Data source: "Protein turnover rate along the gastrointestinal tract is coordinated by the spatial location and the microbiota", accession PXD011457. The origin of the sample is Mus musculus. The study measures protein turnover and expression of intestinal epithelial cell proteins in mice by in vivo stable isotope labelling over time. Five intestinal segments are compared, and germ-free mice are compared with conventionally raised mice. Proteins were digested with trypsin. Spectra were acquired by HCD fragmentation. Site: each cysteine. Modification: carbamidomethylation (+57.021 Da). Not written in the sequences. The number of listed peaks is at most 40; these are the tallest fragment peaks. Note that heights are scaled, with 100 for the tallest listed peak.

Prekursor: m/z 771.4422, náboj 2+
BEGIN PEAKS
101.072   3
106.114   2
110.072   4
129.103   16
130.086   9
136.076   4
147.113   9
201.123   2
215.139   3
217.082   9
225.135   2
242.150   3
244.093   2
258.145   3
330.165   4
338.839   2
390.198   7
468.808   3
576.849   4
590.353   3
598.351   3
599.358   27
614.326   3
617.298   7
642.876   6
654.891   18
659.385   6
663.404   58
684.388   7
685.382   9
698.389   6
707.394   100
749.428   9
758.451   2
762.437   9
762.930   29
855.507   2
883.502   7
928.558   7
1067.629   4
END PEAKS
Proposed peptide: TDIQRGLVLRNEK [confident]
Molecular formula: C65H116N22O21 | Theoretical neutral mass: 1540.8685 Da | Precursor mass error: +0.8 ppm | Intensity explained: 54% | Backbone bonds with an ion: 7 of 12 | Protein match: ATP-dependent 6-phosphofructokinase, liver type (Pfkl, P12382) | Location: 617-629 | Precursor neutral mass: 1540.870 Da | Order not fixed by the main ion series: T1-D2, Q4-R5, G6-L7, L9-R10, N11-E12
Fragment assignments:
101.07 imm. Q
129.10 y1-H2O
130.09 y1-NH3
147.11 y1
217.08 b2
242.15 internal-IQ
244.09 internal-NE
258.15 y2-H2O
330.17 b3
390.20 y3
576.85 b10++
598.35 y10-NH3++
614.33 b5
654.89 y11-NH3++
659.39 y5
663.40 y11++
698.39 b12++
758.45 y6
762.44 precursor-H2O++
762.93 precursor-NH3++
855.51 a8
883.50 b8
928.56 y8
1067.63 y9-NH3